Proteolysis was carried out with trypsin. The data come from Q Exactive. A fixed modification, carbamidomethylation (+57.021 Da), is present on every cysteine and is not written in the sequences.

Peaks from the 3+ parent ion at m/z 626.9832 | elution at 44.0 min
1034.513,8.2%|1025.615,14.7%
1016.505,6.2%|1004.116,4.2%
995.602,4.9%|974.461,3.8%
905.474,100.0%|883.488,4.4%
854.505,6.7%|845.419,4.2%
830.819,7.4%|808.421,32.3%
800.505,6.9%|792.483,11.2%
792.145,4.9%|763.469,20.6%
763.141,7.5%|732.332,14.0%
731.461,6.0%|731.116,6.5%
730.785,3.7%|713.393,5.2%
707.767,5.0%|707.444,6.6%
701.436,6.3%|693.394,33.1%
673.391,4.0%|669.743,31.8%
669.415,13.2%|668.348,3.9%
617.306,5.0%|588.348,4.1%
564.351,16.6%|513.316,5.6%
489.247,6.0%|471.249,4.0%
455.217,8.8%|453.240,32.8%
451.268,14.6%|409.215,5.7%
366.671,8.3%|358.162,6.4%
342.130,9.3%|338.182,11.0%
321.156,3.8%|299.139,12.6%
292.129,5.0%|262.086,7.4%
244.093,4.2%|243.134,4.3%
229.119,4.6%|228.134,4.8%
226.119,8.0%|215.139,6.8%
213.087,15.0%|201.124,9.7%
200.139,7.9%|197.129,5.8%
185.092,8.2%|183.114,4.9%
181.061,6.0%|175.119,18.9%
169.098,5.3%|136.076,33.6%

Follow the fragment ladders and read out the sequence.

From precursor m/z 626.9832 and charge 3+, the neutral mass comes to 1877.928 Da.

The y series goes from the C-terminus, and its starting value is water plus a proton (19.018):
y1 175.119: +156.101 = R
y2 338.182: +163.063 = Y
y3 451.268: +113.086 = L/I
y4 564.351: +113.083 = L/I
y5 693.394: +129.043 = E
y6 808.421: +115.027 = D
y7 905.474: +97.053 = P
y8 1034.513: +129.039 = E
From the final y ion to the whole peptide (MH+): 844.42 = residues not identified by this step

b series read N-terminus first; origin at a proton (1.007):
b2 262.086: +261.079 = a mass that would fit C(+57.02) + T, or M(+15.99) + N
b4 489.247: +227.161 = a mass that would fit K + V
b5 617.306: +128.059 = Q
b6 732.332: +115.026 = D
b7 845.419: +113.087 = L/I
b8 974.461: +129.042 = E

These steps get as far as [261.079][227.161]QDLEPDELLYR, leaving the gaps open. L is written for L/I.

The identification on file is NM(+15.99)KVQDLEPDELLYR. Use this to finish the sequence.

261.079 = NM(+15.99) (calculated 261.078)
227.161 = KV (calculated 227.163)
Whole peptide: calculated 1877.919 Da, measured 1877.928.

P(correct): 0.99
What each peak is: 136.08 [Imm-Y] | 175.12 [y1] | 185.09 [internal-PD-CO] | 200.14 [internal-VQ-CO] | 201.12 [internal-DL-CO] | 213.09 [internal-PD] | 215.14 [internal-LE-CO] | 228.13 [internal-VQ] | 229.12 [internal-DL] | 243.13 [internal-LE] | 244.09 [internal-QD] | 262.09 [b2] | 321.16 [y2-NH3] | 338.18 [y2] | 342.13 [internal-EPD] | 358.16 [b6-NH3++] | 366.67 [b6++] | 451.27 [y3] | 453.24 [y7++] | 455.22 [internal-DLEP] | 471.25 [internal-DELL] | 489.25 [b4] | 564.35 [y4] | 617.31 [b5] | 693.39 [y5] | 732.33 [b6] | 808.42 [y6] | 845.42 [b7] | 905.47 [y7] | 974.46 [b8] | 1016.51 [y8-H2O] | 1034.51 [y8]